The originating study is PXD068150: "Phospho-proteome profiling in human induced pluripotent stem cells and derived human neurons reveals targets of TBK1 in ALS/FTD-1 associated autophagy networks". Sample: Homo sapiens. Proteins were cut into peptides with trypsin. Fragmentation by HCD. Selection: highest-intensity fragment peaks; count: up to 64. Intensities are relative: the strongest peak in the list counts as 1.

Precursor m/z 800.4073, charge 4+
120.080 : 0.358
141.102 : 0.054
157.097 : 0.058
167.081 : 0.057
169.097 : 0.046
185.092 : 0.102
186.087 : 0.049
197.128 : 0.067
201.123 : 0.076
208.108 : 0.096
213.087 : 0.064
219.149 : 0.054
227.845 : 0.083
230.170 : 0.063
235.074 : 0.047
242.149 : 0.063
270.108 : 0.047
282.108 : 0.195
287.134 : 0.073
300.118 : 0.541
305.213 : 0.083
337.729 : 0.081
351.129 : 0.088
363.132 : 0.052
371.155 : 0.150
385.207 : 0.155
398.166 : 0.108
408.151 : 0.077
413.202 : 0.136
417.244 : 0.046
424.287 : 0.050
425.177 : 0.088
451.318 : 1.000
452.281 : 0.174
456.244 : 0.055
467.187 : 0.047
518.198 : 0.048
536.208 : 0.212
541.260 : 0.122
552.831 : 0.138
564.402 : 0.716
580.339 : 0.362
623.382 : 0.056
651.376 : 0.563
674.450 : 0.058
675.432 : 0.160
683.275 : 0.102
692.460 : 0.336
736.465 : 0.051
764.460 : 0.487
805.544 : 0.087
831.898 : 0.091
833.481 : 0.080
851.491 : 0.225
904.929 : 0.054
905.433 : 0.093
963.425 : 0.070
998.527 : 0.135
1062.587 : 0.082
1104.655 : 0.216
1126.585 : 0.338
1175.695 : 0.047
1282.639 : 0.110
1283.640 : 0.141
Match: (tmtpro)-FQALSM(ox)QSS(ph)PN(deam)GQFVAPSDIQLK(tmtpro), probability 85%; or something unlisted, probability 15%
Formula: C126[13C]14H223N30[15N]4O46PS
Error: +1.1 ppm
Peaks accounted for:
451.318,y1
564.402,y2
651.376,b3
300.118,int. PSD
764.460,b4
580.339,b2
120.080,F immonium
1126.585,b7
692.460,y3
851.491,b5
1104.655,y7
282.108,int. PSD-H2O
452.281,b1
675.432,y3-NH3
371.155,int. APSD
1283.640,b9-H3PO4 isotope
552.831,y7 2+
413.202,int. PSDI
998.527,b6
541.260,int. PSDIQ
1282.639,b9-H3PO4
398.166,int. PN(deam)GQ
185.092,int. PS
805.544,y4
305.213,intact tag
1062.587,b7-CH4SO
833.481,b5-H2O
201.123,int. LS
213.087,int. PN(deam)
242.149,int. IQ
157.097,int. PS-CO
674.450,y3-H2O
167.081,int. PS-H2O
623.382,a3
141.102,int. AP-CO
363.132,int. SM(ox)Q
736.465,a4
424.287,a1
186.087,int. GQ
270.108,int. PN(deam)G
235.074,int. SM(ox)
1175.695,y8
169.097,int. AP